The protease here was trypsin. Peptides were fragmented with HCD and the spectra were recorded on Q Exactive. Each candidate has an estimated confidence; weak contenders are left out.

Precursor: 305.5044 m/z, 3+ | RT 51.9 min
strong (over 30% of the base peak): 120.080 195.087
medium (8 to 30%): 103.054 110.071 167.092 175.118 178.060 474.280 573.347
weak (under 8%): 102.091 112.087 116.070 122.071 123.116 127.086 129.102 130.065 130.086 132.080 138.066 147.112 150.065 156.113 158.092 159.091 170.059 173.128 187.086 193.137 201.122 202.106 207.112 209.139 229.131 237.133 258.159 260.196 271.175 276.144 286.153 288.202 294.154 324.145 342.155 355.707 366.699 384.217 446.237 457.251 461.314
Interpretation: FGHVWLR [high]
Formula: C45H63N13O8
Theoretical neutral mass: 913.4923 Da
Mass error: -1.0 ppm
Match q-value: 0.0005
Measured neutral mass: 913.491 Da
Marked peaks: 175.118: y1, 288.202: y2, 474.280: y3, 573.347: y4, 355.707: y5^2, 384.217: y6^2, 342.155: b3, 158.092: y1-17, 271.175: y2-17, 457.251: y3-17, 229.131: y3-17^2, 187.086: b2-18, 324.145: b3-18, 167.092: GH-28 internal, 195.087: GH internal, 209.139: HV-28 internal, 237.133: HV internal, 258.159: VW-28 internal, 286.153: VW internal, 294.154: GHV internal, 110.071: H immonium, 112.087: R-17 immonium, 120.080: F immonium, 159.091: W immonium